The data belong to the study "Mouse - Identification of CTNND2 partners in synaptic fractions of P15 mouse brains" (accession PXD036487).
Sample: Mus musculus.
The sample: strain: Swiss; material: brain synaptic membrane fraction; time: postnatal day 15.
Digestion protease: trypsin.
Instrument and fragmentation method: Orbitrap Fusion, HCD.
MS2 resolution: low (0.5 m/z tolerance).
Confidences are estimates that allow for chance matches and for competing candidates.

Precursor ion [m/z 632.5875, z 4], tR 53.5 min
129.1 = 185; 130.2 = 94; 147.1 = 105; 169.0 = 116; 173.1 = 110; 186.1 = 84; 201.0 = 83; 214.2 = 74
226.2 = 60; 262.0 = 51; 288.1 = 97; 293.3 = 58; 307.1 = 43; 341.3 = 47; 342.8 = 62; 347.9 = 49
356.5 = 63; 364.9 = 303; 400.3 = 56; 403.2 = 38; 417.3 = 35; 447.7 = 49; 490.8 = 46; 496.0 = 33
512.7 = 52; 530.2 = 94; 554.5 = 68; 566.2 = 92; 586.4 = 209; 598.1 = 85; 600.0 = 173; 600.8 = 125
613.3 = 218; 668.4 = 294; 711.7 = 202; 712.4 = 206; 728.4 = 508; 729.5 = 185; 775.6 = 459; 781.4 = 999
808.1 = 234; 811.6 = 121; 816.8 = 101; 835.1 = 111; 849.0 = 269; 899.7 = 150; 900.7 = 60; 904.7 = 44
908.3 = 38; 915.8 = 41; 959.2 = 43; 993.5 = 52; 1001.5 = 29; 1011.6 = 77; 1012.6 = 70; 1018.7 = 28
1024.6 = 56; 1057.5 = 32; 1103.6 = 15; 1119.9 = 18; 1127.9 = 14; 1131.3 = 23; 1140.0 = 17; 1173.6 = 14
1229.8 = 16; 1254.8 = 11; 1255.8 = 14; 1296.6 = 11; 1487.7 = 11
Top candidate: SARAQVVVTVKDMNDNAPTIEIR (confidence 0.99)
Mass error: -0.6 ppm
Intensity explained: 45%
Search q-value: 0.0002
Taxon: Mus musculus
Residues whose order the peaks leave open: S1-V6, T9-V10, K11-D12, M13-A17, P18-T19, I22-R23
Explained peaks:
mz,ion
288.1,y2+
417.3,y3+
530.2,y4+
728.4,y6+
364.9,y6++
908.3,y16++
613.3,b6+
712.4,b7+
811.6,b8+
1011.6,b10+
1254.8,b12+
600.8,b17+++
781.4,y7-H2O+
899.7,y16-H2O++
993.5,b10-H2O+
808.1,b15++ or y14++
729.5,y6+ 13C